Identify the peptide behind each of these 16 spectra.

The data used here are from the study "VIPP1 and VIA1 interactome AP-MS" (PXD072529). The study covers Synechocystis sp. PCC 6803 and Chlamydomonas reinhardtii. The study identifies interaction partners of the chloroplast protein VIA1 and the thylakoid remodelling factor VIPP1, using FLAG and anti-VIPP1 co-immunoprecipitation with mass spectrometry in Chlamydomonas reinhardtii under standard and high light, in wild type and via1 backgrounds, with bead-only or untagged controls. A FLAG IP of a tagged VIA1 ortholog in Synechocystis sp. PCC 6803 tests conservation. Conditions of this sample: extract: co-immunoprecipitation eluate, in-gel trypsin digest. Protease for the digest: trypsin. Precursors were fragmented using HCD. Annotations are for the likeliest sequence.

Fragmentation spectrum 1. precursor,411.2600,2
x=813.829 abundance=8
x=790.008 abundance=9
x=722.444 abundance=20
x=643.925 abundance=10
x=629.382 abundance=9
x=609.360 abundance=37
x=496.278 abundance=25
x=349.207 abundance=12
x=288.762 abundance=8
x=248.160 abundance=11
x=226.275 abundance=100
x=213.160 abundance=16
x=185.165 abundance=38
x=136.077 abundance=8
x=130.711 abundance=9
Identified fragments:
248.16,y2 +TK
349.21,y3 +T
496.28,y4 +F
609.36,y5 +L
722.44,y6 +L
213.16,b2 +VL
185.17,a2
Likeliest peptide: VLLFTTK
Probability correct: 99%
Protein: protein disulfide-isomerase (CHLRE_07g326600v5, A0A2K3DJK2)
Observed mass: 820.505 Da

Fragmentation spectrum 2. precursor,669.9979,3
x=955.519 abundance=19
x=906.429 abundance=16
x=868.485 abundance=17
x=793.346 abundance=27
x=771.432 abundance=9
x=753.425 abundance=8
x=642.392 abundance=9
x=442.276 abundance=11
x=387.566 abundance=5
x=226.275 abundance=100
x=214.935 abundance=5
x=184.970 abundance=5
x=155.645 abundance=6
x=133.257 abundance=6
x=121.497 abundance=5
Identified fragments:
442.28,y4
642.39,y6 +SI
771.43,y7 +E
868.49,y8 +P
955.52,y9 +S
793.35,b6
906.43,b7 +I
753.43,y7-H2O
Likeliest peptide: NRETYEIM[Oxidation]SPESIGLPR
Probability correct: 90%
Protein: 2-isopropylmalate synthase (CHLRE_06g258733v5, A0A2K3DMI3)
Observed mass: 2006.972 Da

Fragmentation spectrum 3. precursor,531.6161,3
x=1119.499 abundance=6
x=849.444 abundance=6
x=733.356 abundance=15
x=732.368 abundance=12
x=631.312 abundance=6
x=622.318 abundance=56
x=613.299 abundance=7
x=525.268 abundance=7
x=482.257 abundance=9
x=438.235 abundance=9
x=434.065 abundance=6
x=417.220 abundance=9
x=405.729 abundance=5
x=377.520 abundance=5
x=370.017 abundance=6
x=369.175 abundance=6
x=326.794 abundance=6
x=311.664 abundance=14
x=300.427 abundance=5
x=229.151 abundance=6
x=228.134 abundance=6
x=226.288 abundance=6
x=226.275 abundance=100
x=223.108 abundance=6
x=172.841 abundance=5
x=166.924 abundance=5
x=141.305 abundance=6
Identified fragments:
438.24,y3 +YQK
525.27,y4 +S
622.32,y5 +P
311.66,y5^2
849.44,y7 +VQ
631.31,b6
732.37,y6-H2O
733.36,y6-NH3
613.30,b6-H2O
Likeliest peptide: MSELGLLVQPSYQK
Probability correct: 90%
Protein: TROVE domain-containing protein (CHLRE_17g726850v5, A0A2K3CQP7)
Observed mass: 1591.826 Da

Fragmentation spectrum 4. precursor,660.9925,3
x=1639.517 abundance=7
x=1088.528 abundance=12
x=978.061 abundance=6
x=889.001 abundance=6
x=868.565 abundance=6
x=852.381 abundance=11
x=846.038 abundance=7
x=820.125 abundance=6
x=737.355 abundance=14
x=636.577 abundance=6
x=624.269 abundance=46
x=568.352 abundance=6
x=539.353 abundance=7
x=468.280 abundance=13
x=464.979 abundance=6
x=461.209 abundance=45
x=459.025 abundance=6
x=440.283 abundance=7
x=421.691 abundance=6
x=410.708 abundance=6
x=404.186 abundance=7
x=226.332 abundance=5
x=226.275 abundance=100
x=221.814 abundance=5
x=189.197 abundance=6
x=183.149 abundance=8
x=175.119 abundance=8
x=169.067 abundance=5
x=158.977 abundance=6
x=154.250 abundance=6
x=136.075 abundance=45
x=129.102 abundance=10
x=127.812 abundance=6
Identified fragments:
175.12,y1 +R
404.19,y4 +GGD
461.21,y5 +G
624.27,y6 +Y
737.36,y7 +L
852.38,y8 +D
468.28,b5
129.10,a2
440.28,a5
136.08,immonium Y
Likeliest peptide: GVPLTGVVYDQDLYGGGDR
Probability correct: 90%
Protein: Uncharacterized protein (CHLRE_12g494100v5, A0A2K3D1T9)
Observed mass: 1979.956 Da

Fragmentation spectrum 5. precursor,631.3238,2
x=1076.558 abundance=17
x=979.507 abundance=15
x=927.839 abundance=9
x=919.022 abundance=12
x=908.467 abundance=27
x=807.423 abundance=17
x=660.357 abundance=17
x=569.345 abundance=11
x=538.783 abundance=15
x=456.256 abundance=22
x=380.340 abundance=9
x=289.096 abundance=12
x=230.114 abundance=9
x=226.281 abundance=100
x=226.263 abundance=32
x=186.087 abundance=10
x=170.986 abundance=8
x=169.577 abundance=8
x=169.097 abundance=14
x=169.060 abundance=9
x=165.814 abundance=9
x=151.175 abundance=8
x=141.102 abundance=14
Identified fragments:
660.36,y6
807.42,y7 +F
908.47,y8 +T
979.51,y9 +A
1076.56,y10 +P
538.78,y10^2
186.09,b2 +AN
169.06,b2-NH3
Likeliest peptide: ANPATFGEVLDK
Probability correct: 90%
Protein: DUS-like FMN-binding domain-containing protein (CHLRE_15g636896v5, A0A2K3CWI9)
Observed mass: 1260.633 Da

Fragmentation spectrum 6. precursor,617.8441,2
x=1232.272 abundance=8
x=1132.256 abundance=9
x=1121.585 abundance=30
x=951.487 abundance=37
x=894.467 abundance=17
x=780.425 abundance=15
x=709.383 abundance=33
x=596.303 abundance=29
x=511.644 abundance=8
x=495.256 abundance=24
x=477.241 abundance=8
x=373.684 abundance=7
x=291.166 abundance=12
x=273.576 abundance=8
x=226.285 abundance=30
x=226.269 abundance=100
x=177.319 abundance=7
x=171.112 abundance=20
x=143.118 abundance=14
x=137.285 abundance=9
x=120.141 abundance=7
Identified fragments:
291.17,y3 +GSK
495.26,y5 +GF
596.30,y6 +T
709.38,y7 +L
780.43,y8 +A
894.47,y9 +N
951.49,y10 +G
1121.59,y12 +GL
171.11,b2 +IG
477.24,y5-H2O
143.12,a2
Likeliest peptide: IGLGNALTGFGSK
Probability correct: 99%
Protein: Coatomer subunit delta (CHLRE_02g089100v5, A8I901)
Observed mass: 1233.674 Da

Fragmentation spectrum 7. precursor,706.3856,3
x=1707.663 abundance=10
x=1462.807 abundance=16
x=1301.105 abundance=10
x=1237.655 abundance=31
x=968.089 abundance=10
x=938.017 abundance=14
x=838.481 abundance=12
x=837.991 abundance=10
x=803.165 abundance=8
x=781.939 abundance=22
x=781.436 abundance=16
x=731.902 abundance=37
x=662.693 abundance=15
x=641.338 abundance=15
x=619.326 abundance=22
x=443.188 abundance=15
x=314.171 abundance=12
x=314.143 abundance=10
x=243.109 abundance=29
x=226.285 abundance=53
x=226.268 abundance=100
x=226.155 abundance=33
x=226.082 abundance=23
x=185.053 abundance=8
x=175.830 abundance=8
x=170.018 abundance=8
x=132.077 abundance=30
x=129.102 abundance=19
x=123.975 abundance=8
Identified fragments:
641.34,y6
1237.66,y11
619.33,y11^2
1462.81,y13 +PK
731.90,y13^2
781.44,y14^2 +V
837.99,y15^2 +I
938.02,y17^2 +AE
243.11,b2 +NQ
314.14,b3 +A
443.19,b4 +E
129.10,y1-H2O
226.08,b2-NH3
314.17,internal AEI
781.94,y14^2 M+1
Likeliest peptide: NQAEIVPKPEEIKGSNHVK
Probability correct: 90%
Protein: 40S ribosomal protein S8 (CHLRE_06g272800v5, A8HVQ1)
Observed mass: 2116.135 Da

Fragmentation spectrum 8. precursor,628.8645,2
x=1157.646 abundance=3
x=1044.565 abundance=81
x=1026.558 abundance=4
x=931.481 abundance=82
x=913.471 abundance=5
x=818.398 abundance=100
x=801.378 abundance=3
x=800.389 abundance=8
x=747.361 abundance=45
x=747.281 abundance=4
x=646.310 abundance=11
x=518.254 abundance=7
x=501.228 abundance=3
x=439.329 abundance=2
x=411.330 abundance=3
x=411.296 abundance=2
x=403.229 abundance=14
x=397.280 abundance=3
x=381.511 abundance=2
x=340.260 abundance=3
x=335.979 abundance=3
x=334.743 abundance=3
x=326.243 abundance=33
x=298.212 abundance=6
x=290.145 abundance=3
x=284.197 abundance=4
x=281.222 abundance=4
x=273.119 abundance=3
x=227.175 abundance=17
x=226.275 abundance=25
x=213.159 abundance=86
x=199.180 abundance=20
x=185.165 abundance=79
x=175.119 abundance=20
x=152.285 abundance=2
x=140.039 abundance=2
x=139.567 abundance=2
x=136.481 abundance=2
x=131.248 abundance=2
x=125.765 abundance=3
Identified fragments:
175.12,y1 +R
290.15,y2 +D
403.23,y3 +L
518.25,y4 +D
646.31,y5 +Q
747.36,y6 +T
818.40,y7 +A
931.48,y8 +L
1044.57,y9 +L
1157.65,y10 +I
213.16,b2 +VI
326.24,b3 +L
439.33,b4 +L
273.12,y2-NH3
501.23,y4-NH3
800.39,y7-H2O
801.38,y7-NH3
913.47,y8-H2O
1026.56,y9-H2O
185.17,a2
411.33,a4
199.18,internal IL-CO
227.18,internal IL
298.21,internal LLA
340.26,internal ILL
411.30,internal ILLA
Likeliest peptide: VILLATQDLDR
Probability correct: 99%
Protein: DNA-directed RNA polymerase subunit (rpoC1, A0A218N8D6)
Observed mass: 1255.714 Da

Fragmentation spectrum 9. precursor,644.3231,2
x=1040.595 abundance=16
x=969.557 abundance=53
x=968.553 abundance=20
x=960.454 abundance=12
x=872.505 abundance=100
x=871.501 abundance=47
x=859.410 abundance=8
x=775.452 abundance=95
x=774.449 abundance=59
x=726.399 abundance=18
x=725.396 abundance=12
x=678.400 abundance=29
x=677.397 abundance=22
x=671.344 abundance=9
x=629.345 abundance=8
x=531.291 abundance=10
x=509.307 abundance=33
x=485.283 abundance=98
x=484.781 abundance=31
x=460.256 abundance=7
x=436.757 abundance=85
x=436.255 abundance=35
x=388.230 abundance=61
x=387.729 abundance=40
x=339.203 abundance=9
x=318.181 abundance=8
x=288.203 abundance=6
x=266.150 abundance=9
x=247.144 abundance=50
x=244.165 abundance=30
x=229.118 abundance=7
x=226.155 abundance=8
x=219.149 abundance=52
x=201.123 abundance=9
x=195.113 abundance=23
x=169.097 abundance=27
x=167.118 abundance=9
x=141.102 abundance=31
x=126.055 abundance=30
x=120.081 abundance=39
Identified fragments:
288.20,y2 +LR
460.26,y4 +GD
671.34,y7 +GPG
859.41,y9 +GM
960.45,y10 +T
229.12,b2 +EV
201.12,a2
Likeliest peptide: EVVTGMGPGGDLR
Probability correct: 90%
Protein: Uncharacterized protein (CHLRE_09g390282v5, A0A2K3DE33)
Observed mass: 1286.632 Da

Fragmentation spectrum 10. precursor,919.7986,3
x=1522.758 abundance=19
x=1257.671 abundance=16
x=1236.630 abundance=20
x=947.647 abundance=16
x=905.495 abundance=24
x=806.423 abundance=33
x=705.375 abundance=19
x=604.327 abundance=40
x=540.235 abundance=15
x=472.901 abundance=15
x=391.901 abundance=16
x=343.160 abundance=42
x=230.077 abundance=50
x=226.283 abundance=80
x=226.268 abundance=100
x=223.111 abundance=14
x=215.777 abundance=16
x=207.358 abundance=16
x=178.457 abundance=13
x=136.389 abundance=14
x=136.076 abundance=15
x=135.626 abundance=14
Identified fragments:
604.33,y6
705.38,y7 +T
806.42,y8 +T
905.50,y9 +V
1236.63,y12 +TTE
1522.76,y15 +SAQ
230.08,b2 +DN
343.16,b3 +L
136.08,immonium Y
Likeliest peptide: DNLYVLSPYAVSAQTTEVTTPSSSVK
Probability correct: 90%
Protein: Dolichyl-diphosphooligosaccharide--protein glycosyltransferase subunit 1 (CHLRE_12g523300v5, A0A2K3D477)
Observed mass: 2756.374 Da

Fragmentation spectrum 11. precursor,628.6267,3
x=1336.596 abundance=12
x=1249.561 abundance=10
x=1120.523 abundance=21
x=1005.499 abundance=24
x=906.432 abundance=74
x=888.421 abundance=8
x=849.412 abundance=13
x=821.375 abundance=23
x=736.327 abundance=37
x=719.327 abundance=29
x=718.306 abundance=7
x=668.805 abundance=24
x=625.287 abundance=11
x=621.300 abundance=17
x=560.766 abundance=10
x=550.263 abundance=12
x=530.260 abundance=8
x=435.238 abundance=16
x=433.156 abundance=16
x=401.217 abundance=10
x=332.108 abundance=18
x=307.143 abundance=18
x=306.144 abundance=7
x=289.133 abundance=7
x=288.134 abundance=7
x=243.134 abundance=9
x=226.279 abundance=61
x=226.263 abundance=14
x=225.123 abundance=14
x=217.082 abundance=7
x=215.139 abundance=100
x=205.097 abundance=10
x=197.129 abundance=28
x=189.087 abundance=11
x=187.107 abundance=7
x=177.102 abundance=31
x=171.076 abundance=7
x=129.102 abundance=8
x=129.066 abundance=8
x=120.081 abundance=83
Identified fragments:
307.14,y2 +C[Carbamidomethyl]K
435.24,y3 +K
550.26,y4 +D
621.30,y5 +A
736.33,y6 +D
849.41,y7 +L
906.43,y8 +G
1005.50,y9 +V
1120.52,y10 +D
560.77,y10^2
1249.56,y11 +E
625.29,y11^2
1336.60,y12 +S
668.81,y12^2
719.33,y13^2 +T
821.38,y15^2 +GF
243.13,b2 +EI
129.10,y1-H2O
289.13,y2-H2O
888.42,y8-H2O
225.12,b2-H2O
530.26,b5-H2O
215.14,a2
171.08,internal TS-H2O
177.10,internal GF-CO
189.09,internal TS
205.10,internal GF
217.08,internal SE
288.13,internal GFT-H2O
306.14,internal GFT
332.11,internal SED
433.16,internal TSED
120.08,immonium F
Likeliest peptide: EIGFTSEDVGLDADKC[Carbamidomethyl]K
Probability correct: 99%
Protein: S-adenosylmethionine synthase (METM, A8HYU5)
Observed mass: 1882.858 Da

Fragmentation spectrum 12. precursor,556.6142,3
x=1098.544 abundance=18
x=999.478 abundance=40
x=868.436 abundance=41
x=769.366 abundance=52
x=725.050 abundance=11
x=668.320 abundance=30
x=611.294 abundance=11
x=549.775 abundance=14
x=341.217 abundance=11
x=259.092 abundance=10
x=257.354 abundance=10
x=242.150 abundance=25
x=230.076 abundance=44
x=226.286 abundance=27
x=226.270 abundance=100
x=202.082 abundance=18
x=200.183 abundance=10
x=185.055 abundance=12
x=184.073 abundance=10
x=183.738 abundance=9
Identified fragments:
611.29,y6
668.32,y7 +G
769.37,y8 +T
868.44,y9 +V
999.48,y10 +M
1098.54,y11 +V
549.78,y11^2
230.08,b2 +ND
202.08,a2
242.15,internal GAL
341.22,internal VGAL
Likeliest peptide: NDVGALVMVTGGHNAGR
Probability correct: 90%
Protein: 40S ribosomal protein S4 (CHLRE_06g308250v5, A8IMP6)
Observed mass: 1666.821 Da

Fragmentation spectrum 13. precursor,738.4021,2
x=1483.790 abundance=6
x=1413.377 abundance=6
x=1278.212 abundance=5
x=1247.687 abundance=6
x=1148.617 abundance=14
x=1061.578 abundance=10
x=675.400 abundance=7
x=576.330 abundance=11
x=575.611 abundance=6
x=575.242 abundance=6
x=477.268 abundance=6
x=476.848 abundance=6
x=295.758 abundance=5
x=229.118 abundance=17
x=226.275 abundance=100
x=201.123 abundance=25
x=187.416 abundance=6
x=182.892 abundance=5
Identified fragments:
477.27,y5
576.33,y6 +V
675.40,y7 +V
1061.58,y11
1148.62,y12 +S
1247.69,y13 +V
229.12,b2 +EV
201.12,a2
Likeliest peptide: EVVSGDTLVVAGTTK
Probability correct: 90%
Protein: Uncharacterized protein (CHLRE_11g477850v5, A0A2K3D8G2)
Observed mass: 1474.790 Da

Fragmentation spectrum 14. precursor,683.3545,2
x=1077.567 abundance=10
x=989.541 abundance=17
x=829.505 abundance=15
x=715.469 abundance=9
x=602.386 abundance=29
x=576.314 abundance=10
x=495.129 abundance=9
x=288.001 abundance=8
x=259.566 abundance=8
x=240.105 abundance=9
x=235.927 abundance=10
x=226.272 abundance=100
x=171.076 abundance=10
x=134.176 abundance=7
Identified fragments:
602.39,y6
715.47,y7 +I
829.51,y8 +N
989.54,y9 +C[Carbamidomethyl]
171.08,b2-H2O
Likeliest peptide: STTSC[Carbamidomethyl]NISIALAK
Probability correct: 90%
Protein: Light-independent protochlorophyllide reductase iron-sulfur ATP-binding protein (chlL, A0A218N8E8)
Observed mass: 1364.694 Da

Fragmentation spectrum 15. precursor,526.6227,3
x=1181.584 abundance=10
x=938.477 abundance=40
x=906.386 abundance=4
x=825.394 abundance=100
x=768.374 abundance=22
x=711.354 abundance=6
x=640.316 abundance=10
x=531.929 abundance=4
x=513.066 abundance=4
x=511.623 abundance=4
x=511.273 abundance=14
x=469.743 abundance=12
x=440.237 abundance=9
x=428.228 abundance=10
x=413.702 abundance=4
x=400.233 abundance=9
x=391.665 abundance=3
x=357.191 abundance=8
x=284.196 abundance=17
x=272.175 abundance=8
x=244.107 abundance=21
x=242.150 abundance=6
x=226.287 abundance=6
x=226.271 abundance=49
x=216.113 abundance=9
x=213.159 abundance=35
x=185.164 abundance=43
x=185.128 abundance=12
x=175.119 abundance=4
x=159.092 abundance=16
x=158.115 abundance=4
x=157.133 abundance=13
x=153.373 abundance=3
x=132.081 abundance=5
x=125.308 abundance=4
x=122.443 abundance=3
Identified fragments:
175.12,y1 +R
440.24,y4 +GHA
511.27,y5 +A
640.32,y6 +E
711.35,y7 +A
768.37,y8 +G
825.39,y9 +G
938.48,y10 +L
469.74,y10^2
1181.58,y12 +GW
213.16,b2 +VL
284.20,b3 +A
185.16,a2
157.13,internal LA-CO
185.13,internal LA
216.11,internal GW-CO
242.15,internal ALG
244.11,internal GW
357.19,internal LGW
428.23,internal ALGW
159.09,immonium W
Likeliest peptide: VLALGWLGGAEAGHAR
Probability correct: 99%
Observed mass: 1576.846 Da

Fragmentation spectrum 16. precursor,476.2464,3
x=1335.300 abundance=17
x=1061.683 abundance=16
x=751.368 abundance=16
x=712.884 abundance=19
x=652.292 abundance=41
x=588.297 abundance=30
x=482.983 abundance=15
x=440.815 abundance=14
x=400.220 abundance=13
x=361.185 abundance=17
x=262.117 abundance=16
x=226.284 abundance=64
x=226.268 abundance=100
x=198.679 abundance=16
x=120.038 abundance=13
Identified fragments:
652.29,y5
751.37,y6 +V
262.12,b2 +NF
361.19,b3 +V
588.30,y5-CH4SO
Likeliest peptide: NFVTTLVTQM[Oxidation]EK
Probability correct: 90%
Protein: Uncharacterized protein (CHLRE_09g390282v5, A0A2K3DE33)
Observed mass: 1425.717 Da